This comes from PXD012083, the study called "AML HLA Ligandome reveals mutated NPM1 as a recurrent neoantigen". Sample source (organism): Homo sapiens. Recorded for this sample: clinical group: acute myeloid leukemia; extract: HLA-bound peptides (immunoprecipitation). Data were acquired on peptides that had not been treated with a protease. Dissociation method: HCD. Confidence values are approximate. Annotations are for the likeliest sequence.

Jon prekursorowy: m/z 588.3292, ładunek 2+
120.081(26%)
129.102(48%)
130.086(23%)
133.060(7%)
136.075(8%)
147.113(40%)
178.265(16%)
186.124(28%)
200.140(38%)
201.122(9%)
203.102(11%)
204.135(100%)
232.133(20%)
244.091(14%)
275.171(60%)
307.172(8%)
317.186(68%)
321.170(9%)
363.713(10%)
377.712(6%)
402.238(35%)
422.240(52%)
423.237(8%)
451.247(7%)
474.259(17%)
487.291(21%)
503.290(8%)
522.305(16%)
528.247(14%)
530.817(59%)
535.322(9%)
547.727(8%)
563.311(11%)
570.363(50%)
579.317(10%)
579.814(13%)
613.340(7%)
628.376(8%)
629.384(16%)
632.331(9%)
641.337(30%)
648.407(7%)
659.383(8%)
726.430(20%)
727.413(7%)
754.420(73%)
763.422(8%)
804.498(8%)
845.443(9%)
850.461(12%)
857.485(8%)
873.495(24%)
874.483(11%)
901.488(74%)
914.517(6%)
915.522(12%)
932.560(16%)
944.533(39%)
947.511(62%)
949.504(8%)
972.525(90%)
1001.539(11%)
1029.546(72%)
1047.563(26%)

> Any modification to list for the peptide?
No, none to report.

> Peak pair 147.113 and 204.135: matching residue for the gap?
The residue mass of glycine (G) is 57.021, which matches the gap of 57.022.

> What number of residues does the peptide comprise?
Residue count: 10.

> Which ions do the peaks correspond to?
147.113 y1, 204.135 y2, 275.171 y3, 422.240 y4, 535.322 y5, 648.407 y6, 804.498 y7, 932.560 y8, 530.817 y9^2+, 244.091 b2, 528.247 b4, 641.337 b5, 321.170 b5^2+, 754.420 b6, 377.712 b6^2+, 901.488 b7, 451.247 b7^2+, 972.525 b8, 1029.546 b9, 129.102 y1-H2O, 130.086 y1-NH3, 186.124 y2-H2O, 522.305 y9-NH3^2+, 613.340 a5, 873.495 a7, 944.533 a8, 579.317 prec-H2O^2+, 579.814 prec-NH3^2+, 120.081 imm. F

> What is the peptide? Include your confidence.
DQQRLIFAGK [secure]

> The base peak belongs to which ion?
The annotation at m/z 204.135 is y2, which stands for the last 2 residues (GK), charge 1+.

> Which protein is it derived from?
Ubiquitin-ribosomal protein eL40 fusion protein (UBA52, P62987), residues 39 to 48 (shared; other genes: 3).